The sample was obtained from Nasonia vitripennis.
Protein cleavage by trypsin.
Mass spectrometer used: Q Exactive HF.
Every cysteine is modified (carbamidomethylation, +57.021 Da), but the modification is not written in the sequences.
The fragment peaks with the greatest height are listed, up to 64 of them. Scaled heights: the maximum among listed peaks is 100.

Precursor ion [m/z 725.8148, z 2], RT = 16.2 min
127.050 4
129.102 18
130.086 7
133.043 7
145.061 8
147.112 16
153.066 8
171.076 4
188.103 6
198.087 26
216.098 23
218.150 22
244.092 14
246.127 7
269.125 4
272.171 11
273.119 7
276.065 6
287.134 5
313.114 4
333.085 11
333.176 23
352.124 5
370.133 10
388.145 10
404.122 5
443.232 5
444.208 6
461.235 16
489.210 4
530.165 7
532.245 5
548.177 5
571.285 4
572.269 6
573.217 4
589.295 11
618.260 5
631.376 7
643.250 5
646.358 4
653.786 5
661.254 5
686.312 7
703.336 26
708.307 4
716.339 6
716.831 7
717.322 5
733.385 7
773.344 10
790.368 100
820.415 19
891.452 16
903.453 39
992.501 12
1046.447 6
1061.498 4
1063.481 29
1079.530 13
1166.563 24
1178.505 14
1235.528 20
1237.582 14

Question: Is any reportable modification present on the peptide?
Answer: No, none.

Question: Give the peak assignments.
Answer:
y1 147.112
y2 218.150
y3 333.176
y4 461.235
y5 589.295
y6 703.336
y7 790.368
y8 903.453
y9 1063.481
y9++ 532.245
y10 1178.505
y11 1235.528
y12++ 653.786
b2 145.061
b3 216.098
b4 273.119
b5 388.145
b6 548.177
b7 661.254
y1-H2O 129.102
y1-NH3 130.086
y4-NH3 444.208
y5-H2O 571.285
y5-NH3 572.269
y6-NH3 686.312
y7-NH3 773.344
y9-NH3 1046.447
b2-H2O 127.050
b3-H2O 198.087
b5-H2O 370.133
b6-H2O 530.165
b7-H2O 643.250
a3 188.103
int. QD 244.092
int. DC 276.065
int. GDC 333.085
int. AGDC 404.122
C(cam) immonium 133.043

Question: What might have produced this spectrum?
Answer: GSAGDCLSNQQDAK 99%